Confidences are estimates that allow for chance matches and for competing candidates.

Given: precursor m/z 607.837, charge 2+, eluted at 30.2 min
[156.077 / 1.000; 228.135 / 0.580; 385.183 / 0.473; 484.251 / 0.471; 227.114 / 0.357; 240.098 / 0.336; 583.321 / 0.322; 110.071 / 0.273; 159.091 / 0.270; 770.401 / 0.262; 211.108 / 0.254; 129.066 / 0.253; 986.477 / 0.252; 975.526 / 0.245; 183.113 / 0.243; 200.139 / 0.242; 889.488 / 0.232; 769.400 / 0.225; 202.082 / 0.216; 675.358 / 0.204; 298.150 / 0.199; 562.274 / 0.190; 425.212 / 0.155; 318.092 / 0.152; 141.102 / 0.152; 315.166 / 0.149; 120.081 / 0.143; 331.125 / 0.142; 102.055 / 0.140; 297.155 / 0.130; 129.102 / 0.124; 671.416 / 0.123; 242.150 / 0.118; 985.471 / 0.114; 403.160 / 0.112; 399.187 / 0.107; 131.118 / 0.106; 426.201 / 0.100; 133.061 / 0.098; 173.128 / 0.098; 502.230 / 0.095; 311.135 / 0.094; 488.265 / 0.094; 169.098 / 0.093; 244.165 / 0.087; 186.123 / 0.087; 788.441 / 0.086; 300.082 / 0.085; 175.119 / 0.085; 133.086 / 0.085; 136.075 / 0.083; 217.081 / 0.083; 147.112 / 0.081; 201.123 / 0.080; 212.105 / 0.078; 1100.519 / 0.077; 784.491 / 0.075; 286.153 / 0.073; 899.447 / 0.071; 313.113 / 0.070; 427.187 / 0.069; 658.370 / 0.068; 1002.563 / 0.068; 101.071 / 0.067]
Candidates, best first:
- DSDIILVTNPK (prob. 90%)
Mods: none
Elemental formula: C53H91N13O19
Calculated monoisotopic mass: 1213.6554 Da
Backbone bonds with an ion: 4 of 10
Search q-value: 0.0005
Order not fixed by the main ion series: D1-D3, I5-N9
Peak assignments: b3 (318.092); y1-H2O (129.102); y2 (244.165); b3-H2O (300.082); y1 (147.112); y7 (784.491)

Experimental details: Organism of origin: Arabidopsis thaliana. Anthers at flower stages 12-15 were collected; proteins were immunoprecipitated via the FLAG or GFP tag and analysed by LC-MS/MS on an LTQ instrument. Recorded for this sample: material: anthers; time: flower stage 12-15; genotype: wild type; extract: anti-FLAG immunoprecipitation. Proteins were cut into peptides with trypsin. The peptide ions were fragmented by HCD; the mass spectrometer was LTQ.